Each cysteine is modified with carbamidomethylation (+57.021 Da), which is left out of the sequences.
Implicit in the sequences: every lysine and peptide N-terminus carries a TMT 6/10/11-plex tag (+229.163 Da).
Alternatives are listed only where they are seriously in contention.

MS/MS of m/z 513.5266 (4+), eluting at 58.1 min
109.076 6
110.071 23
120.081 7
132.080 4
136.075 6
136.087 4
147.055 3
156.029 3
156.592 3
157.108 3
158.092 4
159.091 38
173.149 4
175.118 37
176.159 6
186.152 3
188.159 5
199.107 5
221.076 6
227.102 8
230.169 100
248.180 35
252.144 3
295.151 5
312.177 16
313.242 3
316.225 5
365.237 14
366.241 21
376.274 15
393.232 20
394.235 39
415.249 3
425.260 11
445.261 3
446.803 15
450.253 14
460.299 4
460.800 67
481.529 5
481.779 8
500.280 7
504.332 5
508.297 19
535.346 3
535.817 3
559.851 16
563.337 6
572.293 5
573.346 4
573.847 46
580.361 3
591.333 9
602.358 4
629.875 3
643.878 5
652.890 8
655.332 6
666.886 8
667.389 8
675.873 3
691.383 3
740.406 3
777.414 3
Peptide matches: {"YGIKPEWM[+15.9949]M[+15.9949]IHR": "almost certain"}
Elemental formula: C88[13C]8H149N21[15N]2O22S2
Calculated mass: 2050.0898 Da
Precursor error: -6.1 ppm
Share of listed intensity explained: 63%
Cleavages seen: 10 of 11
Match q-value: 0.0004
Source protein: Chromodomain-helicase-DNA-binding protein 4 (Chd4, Q6PDQ2)
Taxon: Mus musculus
Observed mass: 2050.077 Da
Residues the ladder does not order: P5-E6
Marked peaks: 175.118 y1 | 312.177 y2 | 156.592 y2 2+ | 425.260 y3 | 572.293 y4 | 393.232 b1 | 450.253 b2 | 563.337 b3 | 460.800 b4 2+ | 573.847 b6 2+ | 666.886 b7 2+ | 740.406 b8 2+ | 157.108 y1-H2O | 158.092 y1-NH3 | 295.151 y2-NH3 | 508.297 y4-CH4SO | 655.332 y5-CH4SO | 365.237 a1 | 535.346 a3 | 199.107 internal PE-CO | 227.102 internal PE | 110.071 imm H | 136.075 imm Y | 159.091 imm W | 230.169 cleaved tag | 667.389 b7 2+ isotope

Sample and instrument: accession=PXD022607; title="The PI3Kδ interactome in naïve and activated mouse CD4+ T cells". The sample is from Mus musculus. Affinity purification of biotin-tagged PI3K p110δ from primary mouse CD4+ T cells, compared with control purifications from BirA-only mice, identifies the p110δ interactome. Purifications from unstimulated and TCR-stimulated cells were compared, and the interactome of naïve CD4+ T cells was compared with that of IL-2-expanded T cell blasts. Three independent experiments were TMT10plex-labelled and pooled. Sample conditions: material: CD4+ T cell blasts; extract: streptavidin affinity purification; mixed: p110δ-AviTag vs control pull-down, unstimulated vs TCR-stimulated. The digest was prepared with trypsin. Spectra were recorded on Q Exactive Plus using HCD fragmentation.